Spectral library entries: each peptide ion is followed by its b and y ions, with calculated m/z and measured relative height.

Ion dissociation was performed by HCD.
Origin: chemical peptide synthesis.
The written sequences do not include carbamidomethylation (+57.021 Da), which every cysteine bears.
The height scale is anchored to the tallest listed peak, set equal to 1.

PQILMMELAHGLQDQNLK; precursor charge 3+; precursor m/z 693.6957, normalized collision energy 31
```
147.113 : 0.12 = y1
226.119 : 1.00 = b2
260.197 : 0.08 = y2
339.203 : 0.35 = b3
374.240 : 0.06 = y3
452.287 : 0.10 = b4
502.298 : 0.11 = y4
526.778 : 0.17 = y9++
562.296 : 0.05 = y10++
582.799 : 0.02 = b10++
583.327 : 0.05 = b5
611.310 : 0.03 = b11++
617.325 : 0.08 = y5
618.838 : 0.05 = y11++
667.852 : 0.01 = b12++
683.360 : 0.06 = y12++
714.368 : 0.03 = b6
731.881 : 0.02 = b13++
745.384 : 0.08 = y6
748.880 : 0.15 = y13++
789.394 : 0.03 = b14++
814.400 : 0.22 = y14++
843.410 : 0.06 = b7
853.424 : 0.02 = b15++
858.468 : 0.07 = y7
870.942 : 0.31 = y15++
910.445 : 0.02 = b16++
915.489 : 0.37 = y8
927.484 : 0.33 = y16++
956.494 : 0.02 = b8
991.514 : 0.07 = y17++
1027.531 : 0.02 = b9
1052.548 : 0.22 = y9
1123.585 : 0.12 = y10
1221.612 : 0.01 = b11
1236.670 : 0.04 = y11
1365.712 : 0.03 = y12
1496.753 : 0.02 = y13
1627.793 : 0.01 = y14
```

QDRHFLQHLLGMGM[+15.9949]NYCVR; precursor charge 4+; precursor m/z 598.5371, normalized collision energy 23
```
175.119 : 0.20 = y1
274.187 : 0.16 = y2
299.144 : 0.05 = y4++
356.166 : 0.11 = y5++
429.683 : 0.14 = y6++
430.235 : 0.05 = b10+++
434.218 : 0.88 = y3
449.242 : 0.28 = b11+++
458.194 : 0.09 = y7++
511.930 : 0.47 = b13+++
523.714 : 0.04 = y8++
531.765 : 0.14 = b8++
560.941 : 0.50 = b14+++
588.307 : 0.16 = b9++
597.281 : 0.39 = y4
644.849 : 0.19 = b10++
653.310 : 0.23 = b16+++
673.360 : 0.37 = b11++
711.324 : 0.59 = y5
738.880 : 0.25 = b12++
767.391 : 1.00 = b13++
840.909 : 0.40 = b14++
897.930 : 0.34 = b15++
915.381 : 0.05 = y7
```

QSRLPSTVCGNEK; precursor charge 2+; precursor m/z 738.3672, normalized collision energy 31
```
147.113 : 0.54 = y1
216.098 : 0.05 = b2
276.155 : 0.41 = y2
372.199 : 0.33 = b3
385.711 : 0.05 = b7++
390.198 : 0.25 = y3
447.220 : 0.56 = y4
485.283 : 0.42 = b4
600.793 : 0.10 = b11++
607.250 : 0.84 = y5
630.822 : 0.09 = y11++
665.314 : 0.23 = b12++
669.368 : 0.18 = b6
674.338 : 0.21 = y12++
706.319 : 0.25 = y6
770.416 : 0.29 = b7
807.367 : 0.17 = y7
869.484 : 1.00 = b8
894.399 : 0.07 = y8
991.451 : 0.64 = y9
1029.515 : 0.37 = b9
1086.536 : 0.31 = b10
1104.535 : 0.20 = y10
1200.579 : 0.34 = b11
1329.622 : 0.39 = b12
1347.669 : 0.15 = y12
```

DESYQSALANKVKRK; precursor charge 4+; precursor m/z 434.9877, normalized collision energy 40
```
147.113 : 1.00 = y1
245.077 : 0.22 = b2
303.214 : 0.08 = y2
332.109 : 0.11 = b3
422.280 : 0.20 = y7++
431.309 : 0.07 = y3
478.822 : 0.18 = y8++
530.377 : 0.18 = y4
557.856 : 0.09 = y10++
658.472 : 0.09 = y5
772.515 : 0.08 = y6
```

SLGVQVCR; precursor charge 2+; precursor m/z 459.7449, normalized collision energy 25
```
175.119 : 0.03 = y1
201.123 : 0.27 = b2
258.145 : 0.17 = b3
281.642 : 0.05 = y4++
331.176 : 0.02 = y5++
335.150 : 0.05 = y2
357.213 : 0.05 = b4
359.687 : 0.03 = y6++
416.229 : 0.05 = y7++
434.218 : 0.13 = y3
485.272 : 0.01 = b5
562.277 : 0.43 = y4
584.340 : 0.01 = b6
661.345 : 0.08 = y5
718.366 : 1.00 = y6
831.451 : 0.01 = y7
```

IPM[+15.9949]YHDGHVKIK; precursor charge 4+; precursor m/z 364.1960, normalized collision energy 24
```
147.113 : 0.04 = y1
211.144 : 0.01 = b2
260.197 : 0.02 = y2
312.713 : 0.01 = y5++
341.224 : 0.08 = y6++
388.292 : 0.01 = y3
398.737 : 0.02 = y7++
415.213 : 0.02 = y10+++
447.564 : 1.00 = y11+++
467.267 : 0.03 = y8++
487.360 : 0.02 = y4
548.799 : 0.05 = y9++
597.790 : 0.02 = b10++
622.316 : 0.03 = y10++
```

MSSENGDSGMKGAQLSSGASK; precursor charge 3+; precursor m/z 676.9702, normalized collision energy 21
```
219.080 : 0.31 = b2
306.112 : 0.03 = b3
389.209 : 0.04 = y8++
435.154 : 0.06 = b4
449.235 : 0.02 = y5
517.285 : 0.03 = y11++
536.267 : 0.07 = y6
611.316 : 0.05 = y13++
626.750 : 0.04 = b13++
654.832 : 0.19 = y14++
690.780 : 0.02 = b14++
712.346 : 0.09 = y15++
721.246 : 0.05 = b7
740.857 : 0.24 = y16++
777.410 : 0.04 = y8
797.878 : 0.40 = y17++
862.399 : 0.21 = y18++
905.469 : 0.05 = y10
905.915 : 1.00 = y19++
949.431 : 0.77 = y20++
```

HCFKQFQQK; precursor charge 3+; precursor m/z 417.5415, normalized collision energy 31
```
147.113 : 0.52 = y1
275.171 : 0.40 = y2
298.097 : 1.00 = b2
351.163 : 0.39 = b5++
403.230 : 0.15 = y3
424.697 : 0.25 = b6++
445.165 : 0.48 = b3
550.298 : 0.75 = y4
557.279 : 0.24 = y8++
573.260 : 0.25 = b4
678.357 : 0.25 = y5
```

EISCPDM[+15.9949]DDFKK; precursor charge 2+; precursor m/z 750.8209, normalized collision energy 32
```
147.113 : 0.13 = y1
243.134 : 0.31 = b2
275.208 : 0.11 = y2
330.166 : 0.07 = b3
422.276 : 0.18 = y3
457.700 : 0.01 = y7++
490.197 : 0.02 = b4
506.226 : 0.41 = y8++
537.303 : 0.13 = y4
586.242 : 0.20 = y9++
629.758 : 0.16 = y10++
652.330 : 0.08 = y5
686.300 : 0.02 = y11++
702.276 : 0.01 = b6
799.365 : 0.15 = y6
914.392 : 0.10 = y7
1011.445 : 1.00 = y8
1079.366 : 0.01 = b9
1171.476 : 0.09 = y9
1258.508 : 0.27 = y10
1354.529 : 0.01 = b11
```

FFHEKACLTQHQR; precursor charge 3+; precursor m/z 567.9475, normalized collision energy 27
```
175.119 : 0.01 = y1
220.622 : 0.01 = y3++
295.144 : 0.01 = b2
335.175 : 0.01 = y5++
432.203 : 0.02 = b3
440.236 : 0.02 = y3
460.708 : 0.01 = b7++
507.251 : 0.01 = y8++
517.250 : 0.01 = b8++
561.246 : 0.01 = b4
568.295 : 1.00 = y4
571.298 : 0.01 = y9++
635.820 : 0.05 = y10++
669.343 : 0.02 = y5
704.349 : 0.10 = y11++
760.378 : 0.01 = b6
782.427 : 0.01 = y6
942.457 : 0.01 = y7
1141.589 : 0.01 = y9
```

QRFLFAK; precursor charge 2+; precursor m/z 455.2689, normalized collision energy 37
```
147.113 : 0.83 = y1
218.150 : 0.32 = y2
285.167 : 0.27 = b2
365.218 : 0.11 = y3
432.235 : 0.38 = b3
545.319 : 1.00 = b4
692.388 : 0.72 = b5
763.425 : 0.25 = b6
```